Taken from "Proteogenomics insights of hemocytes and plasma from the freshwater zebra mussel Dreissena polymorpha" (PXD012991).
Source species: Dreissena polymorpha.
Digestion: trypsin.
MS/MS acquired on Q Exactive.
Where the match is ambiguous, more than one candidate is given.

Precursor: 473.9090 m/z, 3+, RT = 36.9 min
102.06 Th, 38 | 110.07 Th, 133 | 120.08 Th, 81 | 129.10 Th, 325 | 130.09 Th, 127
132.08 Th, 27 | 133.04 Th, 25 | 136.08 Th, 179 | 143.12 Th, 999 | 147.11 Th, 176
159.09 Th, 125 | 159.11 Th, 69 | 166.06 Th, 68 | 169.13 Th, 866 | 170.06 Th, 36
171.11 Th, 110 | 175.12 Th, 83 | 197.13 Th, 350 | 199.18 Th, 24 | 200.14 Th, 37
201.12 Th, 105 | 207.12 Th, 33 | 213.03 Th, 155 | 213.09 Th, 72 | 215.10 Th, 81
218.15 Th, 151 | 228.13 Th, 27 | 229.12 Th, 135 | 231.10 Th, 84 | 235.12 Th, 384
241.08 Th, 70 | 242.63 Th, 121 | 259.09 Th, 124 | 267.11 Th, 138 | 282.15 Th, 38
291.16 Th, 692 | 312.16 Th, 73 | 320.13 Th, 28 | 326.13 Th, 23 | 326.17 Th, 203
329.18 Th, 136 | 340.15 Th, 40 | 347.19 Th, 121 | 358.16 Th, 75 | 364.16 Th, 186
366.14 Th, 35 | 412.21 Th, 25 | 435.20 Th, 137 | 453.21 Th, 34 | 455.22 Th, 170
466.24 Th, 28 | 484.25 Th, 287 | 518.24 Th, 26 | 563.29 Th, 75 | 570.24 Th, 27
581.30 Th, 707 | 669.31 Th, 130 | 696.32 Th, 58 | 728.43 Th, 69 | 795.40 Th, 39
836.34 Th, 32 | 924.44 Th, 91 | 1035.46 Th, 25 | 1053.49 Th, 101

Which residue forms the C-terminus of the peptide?
It is lysine (K).

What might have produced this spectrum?
- GIPVEEVDPHEAK [0.99]

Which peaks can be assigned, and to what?
102.06: imm(E), 110.07: imm(H), 129.10: y1-H2O, 130.09: y1-NH3, 143.12: a2, 147.11: y1, 169.13: int PV-CO, 171.11: b2, 197.13: int PV, 200.14: y2-H2O, 201.12: y2-NH3, 207.12: int PH-CO, 213.09: int DP, 215.10: int VD, 218.15: y2, 229.12: int VE, 231.10: int EE-CO, 235.12: int PH, 241.08: int EE-H2O, 242.63: y4++, 259.09: int EE, 267.11: int HE, 282.15: y5-H2O++, 291.16: y5++, 312.16: int VDP, 326.17: int PVE, 329.18: y3-H2O, 340.15: int VEE-H2O, 347.19: y3, 358.16: int VEE, 364.16: int PHE, 435.20: int PHEA, 466.24: y4-H2O, 484.25: y4, 518.24: y9-H2O++, 563.29: y5-H2O, 581.30: y5, 669.31: int PVEEVD, 795.40: y7, 924.44: y8, 1035.46: y9-H2O, 1053.49: y9

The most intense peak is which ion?
mz=143.12; ion=a2; description=the first 2 residues (GI), charge 1+, minus CO

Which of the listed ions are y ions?
y1, y2, y3, y4, y5, y7, y8 and y9.